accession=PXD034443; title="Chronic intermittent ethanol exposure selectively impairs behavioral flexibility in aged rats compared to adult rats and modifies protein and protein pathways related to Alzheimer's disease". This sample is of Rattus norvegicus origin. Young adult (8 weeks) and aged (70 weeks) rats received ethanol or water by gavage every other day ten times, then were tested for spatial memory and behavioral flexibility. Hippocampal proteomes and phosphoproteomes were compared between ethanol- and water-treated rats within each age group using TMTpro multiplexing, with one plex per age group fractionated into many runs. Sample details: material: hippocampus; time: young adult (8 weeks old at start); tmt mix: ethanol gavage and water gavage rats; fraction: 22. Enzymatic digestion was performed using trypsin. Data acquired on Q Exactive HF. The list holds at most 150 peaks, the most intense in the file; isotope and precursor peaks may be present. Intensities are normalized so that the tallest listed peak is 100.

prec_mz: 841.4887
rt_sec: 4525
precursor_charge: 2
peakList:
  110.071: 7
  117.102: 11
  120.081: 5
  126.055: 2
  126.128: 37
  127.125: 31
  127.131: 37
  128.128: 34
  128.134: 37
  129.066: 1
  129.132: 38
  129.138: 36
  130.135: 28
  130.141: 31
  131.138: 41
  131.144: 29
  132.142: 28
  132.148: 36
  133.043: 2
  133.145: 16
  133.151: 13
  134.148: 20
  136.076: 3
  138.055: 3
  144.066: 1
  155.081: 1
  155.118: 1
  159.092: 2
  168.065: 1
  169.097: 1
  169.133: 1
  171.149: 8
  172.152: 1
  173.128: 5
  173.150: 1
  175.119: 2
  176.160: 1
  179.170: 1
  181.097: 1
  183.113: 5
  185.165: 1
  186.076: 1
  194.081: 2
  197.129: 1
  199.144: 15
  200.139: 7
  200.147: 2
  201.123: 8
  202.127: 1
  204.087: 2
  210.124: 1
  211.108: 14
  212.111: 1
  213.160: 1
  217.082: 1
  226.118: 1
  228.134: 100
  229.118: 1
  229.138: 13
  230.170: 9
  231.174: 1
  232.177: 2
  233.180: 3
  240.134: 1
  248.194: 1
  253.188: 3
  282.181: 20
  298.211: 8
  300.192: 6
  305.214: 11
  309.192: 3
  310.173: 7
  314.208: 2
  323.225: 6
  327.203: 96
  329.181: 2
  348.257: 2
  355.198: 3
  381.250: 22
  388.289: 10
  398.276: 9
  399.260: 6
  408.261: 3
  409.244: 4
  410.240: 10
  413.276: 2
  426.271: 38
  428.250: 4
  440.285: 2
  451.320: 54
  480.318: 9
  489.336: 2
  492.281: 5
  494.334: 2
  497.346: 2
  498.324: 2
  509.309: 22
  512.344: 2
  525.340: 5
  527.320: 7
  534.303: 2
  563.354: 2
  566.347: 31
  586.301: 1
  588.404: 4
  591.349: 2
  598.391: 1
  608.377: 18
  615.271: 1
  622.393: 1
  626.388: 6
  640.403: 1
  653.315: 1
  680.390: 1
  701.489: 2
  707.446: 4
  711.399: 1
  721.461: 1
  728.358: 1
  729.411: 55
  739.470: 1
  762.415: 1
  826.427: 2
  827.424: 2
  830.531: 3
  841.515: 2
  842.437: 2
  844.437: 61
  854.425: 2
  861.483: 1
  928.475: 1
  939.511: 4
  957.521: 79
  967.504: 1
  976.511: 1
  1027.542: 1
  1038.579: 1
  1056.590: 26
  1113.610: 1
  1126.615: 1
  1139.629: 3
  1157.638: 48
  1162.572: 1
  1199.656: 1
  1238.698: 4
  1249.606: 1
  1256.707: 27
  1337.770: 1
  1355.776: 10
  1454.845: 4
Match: VQVVVTVLDYDK(+304.21)
Reliability: 99%
PTMs: a TMTpro tag on K12
Monoisotopic mass: 1680.9623 Da
Error: +0.3 ppm
Matched intensity: 85%
Measured neutral mass: 1680.963 Da
Annotated peaks: 126.13 = reporter; 127.13 = reporter; 127.13 = reporter; 128.13 = reporter; 128.13 = reporter; 129.13 = reporter; 129.14 = reporter; 130.14 = reporter; 130.14 = reporter; 131.14 = reporter; 131.14 = reporter; 132.14 = reporter; 132.15 = reporter; 133.15 = reporter; 133.15 = reporter; 134.15 = reporter; 136.08 = imm Y; 171.15 = int(VV-CO); 172.15 = int(VV-CO) iso1; 173.13 = int(VT-CO); 183.11 = int(VT-H2O); 185.17 = int(VL-CO); 199.14 = int(VV); 200.14 = a2; 200.15 = int(VV) iso1; 201.12 = int(VT); 202.13 = int(VT) iso1; 210.12 = b2-H2O; 211.11 = b2-NH3; 212.11 = b2-NH3 iso1; 213.16 = int(VL); 228.13 = b2; 229.12 = int(LD); 229.14 = b2 iso1; 282.18 = int(VVT-H2O); 298.21 = int(VVV); 300.19 = int(VVT); 305.21 = intact tag; 309.19 = b3-H2O; 310.17 = b3-NH3; 314.21 = int(TVL); 327.20 = b3; 398.28 = a4; 399.26 = int(VVVT); 408.26 = b4-H2O; 409.24 = b4-NH3; 413.28 = int(VTVL); 426.27 = b4; 451.32 = y1; 497.35 = a5; 525.34 = b5; 566.35 = y2; 598.39 = a6; 608.38 = b6-H2O; 626.39 = b6; 707.45 = b7-H2O; 711.40 = y3-H2O; 729.41 = y3; 826.43 = y4-H2O; 844.44 = y4; 939.51 = y5-H2O; 957.52 = y5; 1038.58 = y6-H2O; 1056.59 = y6; 1139.63 = y7-H2O; 1157.64 = y7; 1238.70 = y8-H2O; 1256.71 = y8; 1337.77 = y9-H2O; 1355.78 = y9; 1454.85 = y10